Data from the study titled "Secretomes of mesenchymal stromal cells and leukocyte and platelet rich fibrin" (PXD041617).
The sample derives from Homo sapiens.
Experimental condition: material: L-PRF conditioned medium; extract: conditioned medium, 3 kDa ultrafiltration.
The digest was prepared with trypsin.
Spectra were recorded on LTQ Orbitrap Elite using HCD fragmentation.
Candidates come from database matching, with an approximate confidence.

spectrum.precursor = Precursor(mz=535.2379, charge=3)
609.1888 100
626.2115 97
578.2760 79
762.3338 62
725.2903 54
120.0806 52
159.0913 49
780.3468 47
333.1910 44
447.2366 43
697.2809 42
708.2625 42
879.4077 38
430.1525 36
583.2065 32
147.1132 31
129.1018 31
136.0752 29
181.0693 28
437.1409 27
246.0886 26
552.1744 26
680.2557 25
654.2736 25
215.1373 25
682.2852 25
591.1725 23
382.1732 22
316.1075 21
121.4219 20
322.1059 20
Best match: (carb)-HGTDDGVVW(ox)MNWK
Confidence in the match: 80%
Could also be: (carb)-HGTDDGVVWM(ox)NWK (5%)
The fragments leave the site open.
Protein's organism: Homo sapiens
Precursor neutral mass: 1602.692 Da
What each peak is, taking the likeliest candidate: 129.1018 y1-H2O, 147.1132 y1, 159.0913 imm. W, 181.0693 b1, 246.0886 int(MN), 333.1910 y2, 447.2366 y3, 578.2760 y4, 626.2115 b6, 725.2903 b7, 780.3468 y5, 879.4077 y6